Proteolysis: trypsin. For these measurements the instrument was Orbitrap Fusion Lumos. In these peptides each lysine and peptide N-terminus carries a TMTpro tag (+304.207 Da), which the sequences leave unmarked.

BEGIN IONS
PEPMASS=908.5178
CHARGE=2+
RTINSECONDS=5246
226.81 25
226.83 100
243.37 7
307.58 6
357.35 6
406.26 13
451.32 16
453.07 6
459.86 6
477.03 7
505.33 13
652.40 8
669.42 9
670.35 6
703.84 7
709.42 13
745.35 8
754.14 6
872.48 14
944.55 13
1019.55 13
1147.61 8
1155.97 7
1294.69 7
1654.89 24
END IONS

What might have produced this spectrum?
TVFGYFQFAK, 0.99

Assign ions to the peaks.
406.26 b1
451.32 y1
505.33 b2
652.40 b3
669.42 y3
709.42 b4
872.48 b5
944.55 y5
1019.55 b6
1147.61 b7
1294.69 b8

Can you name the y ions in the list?
y1, y3 and y5.

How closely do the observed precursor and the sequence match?
m/z calculated: 908.5181. Resulting error: -0.3 ppm.